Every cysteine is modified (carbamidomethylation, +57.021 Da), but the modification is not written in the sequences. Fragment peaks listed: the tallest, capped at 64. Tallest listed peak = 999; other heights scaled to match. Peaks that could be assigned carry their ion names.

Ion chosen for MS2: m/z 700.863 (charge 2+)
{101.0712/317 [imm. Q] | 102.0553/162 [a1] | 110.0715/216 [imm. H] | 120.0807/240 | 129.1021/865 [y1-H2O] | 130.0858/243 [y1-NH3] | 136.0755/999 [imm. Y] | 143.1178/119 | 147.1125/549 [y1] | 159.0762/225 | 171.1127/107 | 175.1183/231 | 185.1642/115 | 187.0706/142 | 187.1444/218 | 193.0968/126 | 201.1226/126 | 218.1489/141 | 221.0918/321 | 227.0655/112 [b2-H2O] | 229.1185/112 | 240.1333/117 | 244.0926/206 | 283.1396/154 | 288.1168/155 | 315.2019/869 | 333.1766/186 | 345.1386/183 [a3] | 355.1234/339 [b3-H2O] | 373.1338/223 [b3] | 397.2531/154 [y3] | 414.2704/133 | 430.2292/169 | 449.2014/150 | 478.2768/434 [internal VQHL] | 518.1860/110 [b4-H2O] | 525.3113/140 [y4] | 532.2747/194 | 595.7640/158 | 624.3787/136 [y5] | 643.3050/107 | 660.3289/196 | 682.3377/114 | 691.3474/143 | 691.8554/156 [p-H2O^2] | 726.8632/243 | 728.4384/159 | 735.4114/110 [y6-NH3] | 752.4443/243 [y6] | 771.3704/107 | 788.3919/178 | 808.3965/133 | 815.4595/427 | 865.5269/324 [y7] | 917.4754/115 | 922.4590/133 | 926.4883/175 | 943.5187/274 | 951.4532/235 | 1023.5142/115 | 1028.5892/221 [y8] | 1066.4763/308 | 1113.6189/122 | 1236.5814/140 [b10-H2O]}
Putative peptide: EDQYLQVQHLK, almost certain, 99%
Theoretical neutral mass: 1399.7096 Da; Intensity explained: 44%; Cleavages seen: 7 of 10; Taxon: Nasonia vitripennis
Looks chimeric with: TGEGLQSSVQVPAK [z=2] - 159.08 b2 | 218.15 y2 | 288.12 b3 | 315.20 y3 | 414.27 y4 | 815.46 y8 | 943.52 y9 | 1113.62 y11

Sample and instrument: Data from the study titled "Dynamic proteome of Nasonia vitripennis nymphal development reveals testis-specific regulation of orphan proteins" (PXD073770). The material is from Nasonia vitripennis. Peptides were produced with trypsin as the protease. The mass spectrometer was Q Exactive HF.